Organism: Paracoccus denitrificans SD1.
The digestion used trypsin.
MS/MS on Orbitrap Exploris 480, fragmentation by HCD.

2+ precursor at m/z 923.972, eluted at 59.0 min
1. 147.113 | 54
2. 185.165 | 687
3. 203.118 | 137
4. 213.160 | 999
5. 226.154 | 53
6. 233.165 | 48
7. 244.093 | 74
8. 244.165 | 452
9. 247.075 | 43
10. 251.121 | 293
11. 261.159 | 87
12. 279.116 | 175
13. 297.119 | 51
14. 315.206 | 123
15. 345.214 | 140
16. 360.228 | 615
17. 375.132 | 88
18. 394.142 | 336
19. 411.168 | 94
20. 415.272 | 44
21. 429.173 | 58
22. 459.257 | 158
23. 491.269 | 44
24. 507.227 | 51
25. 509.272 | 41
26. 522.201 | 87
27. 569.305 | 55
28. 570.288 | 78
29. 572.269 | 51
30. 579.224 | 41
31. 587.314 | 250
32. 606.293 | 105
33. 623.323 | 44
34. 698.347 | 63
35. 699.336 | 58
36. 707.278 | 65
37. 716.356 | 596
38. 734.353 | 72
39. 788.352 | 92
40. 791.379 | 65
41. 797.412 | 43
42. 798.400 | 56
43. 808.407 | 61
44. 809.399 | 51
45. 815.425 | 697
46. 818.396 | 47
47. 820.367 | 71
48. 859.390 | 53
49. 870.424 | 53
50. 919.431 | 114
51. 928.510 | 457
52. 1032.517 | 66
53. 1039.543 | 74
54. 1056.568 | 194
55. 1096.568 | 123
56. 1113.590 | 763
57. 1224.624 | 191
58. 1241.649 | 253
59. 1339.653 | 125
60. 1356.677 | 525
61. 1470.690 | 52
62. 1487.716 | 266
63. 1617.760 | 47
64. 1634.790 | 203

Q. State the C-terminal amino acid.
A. K, lysine.

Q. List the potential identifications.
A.
* VIFMDQGQIVEQNTPK: near certain, 99%

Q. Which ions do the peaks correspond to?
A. y1 147.113 | a2 185.165 | b2 213.160 | y2-H2O 226.154 | internal-IF-CO 233.165 | internal-DQ 244.093 | y2 244.165 | internal-MD 247.075 | internal-FM-CO 251.121 | internal-IF 261.159 | internal-FM 279.116 | y3 345.214 | b3 360.228 | internal-MDQ 375.132 | internal-FMD 394.142 | internal-DQGQ 429.173 | y4 459.257 | b4 491.269 | internal-IFMD 507.227 | internal-FMDQ 522.201 | y5-H2O 569.305 | y5-NH3 570.288 | y5 587.314 | b5 606.293 | y6-H2O 698.347 | y6-NH3 699.336 | y6 716.356 | b6 734.353 | b7 791.379 | y7-H2O 797.412 | y7-NH3 798.400 | y7 815.425 | b8 919.431 | y8 928.510 | b9 1032.517 | y9-NH3 1039.543 | y9 1056.568 | y10-NH3 1096.568 | y10 1113.590 | y11-NH3 1224.624 | y11 1241.649 | y12-NH3 1339.653 | y12 1356.677 | y13-NH3 1470.690 | y13 1487.716 | y14-NH3 1617.760 | y14 1634.790